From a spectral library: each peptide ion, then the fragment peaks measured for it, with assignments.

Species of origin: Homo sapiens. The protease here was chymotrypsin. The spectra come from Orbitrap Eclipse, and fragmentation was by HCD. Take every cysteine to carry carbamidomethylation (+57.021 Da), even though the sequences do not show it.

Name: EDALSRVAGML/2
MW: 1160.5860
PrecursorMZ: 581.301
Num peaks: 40
120.081 12
129.102 11
132.102 31 y1
161.074 9 GM-28 internal
181.567 8
188.070 12
189.070 15 GM internal
199.071 9
205.097 24
217.082 11 a2
227.066 13 b2-18
227.102 11
235.107 52
245.076 23 b2
263.102 100
263.140 10 y2
298.103 10 b3-18
316.114 17 b3
318.181 22
319.184 30
377.192 10
646.371 10 y6
654.319 8 b6-18
672.328 8 b6
733.401 74 y7
753.388 7 b7-18
814.442 8 a8
824.424 13 b8-18
842.435 17 b8
846.484 37 y8
881.445 60 b9-18
899.456 51 b9
914.498 15
917.521 36 y9
936.352 8
984.489 16
1002.501 10 a10
1012.486 34 b10-18
1030.495 24 b10
1032.551 9 y10
Reliability: confident

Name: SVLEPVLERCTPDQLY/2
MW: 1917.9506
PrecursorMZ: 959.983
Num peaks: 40
138.054 9
159.112 21 a2
169.133 7 PV-28 internal
179.048 8
181.558 13
182.081 6 y1
187.107 44 b2
197.128 10 PV internal
204.087 9
215.138 8 LE-28 internal
243.134 18 LE internal
300.155 13
300.192 29 b3
341.146 21 PDQ internal
360.192 17
385.244 8
399.225 21
413.240 9
429.235 8 b4
448.224 9
454.230 8 PDQL internal
498.293 7
512.308 12
543.276 8
598.794 11
635.306 8 y5
856.432 8
1000.446 7
1052.489 11 y8
1068.516 23
1181.533 10 y9
1196.575 18
1256.668 15 a11
1284.667 11 b11
1294.616 16 y10
1309.658 11
1490.735 100 y12
1619.767 9 y13
1625.781 6
1732.846 6 y14
Reliability: confident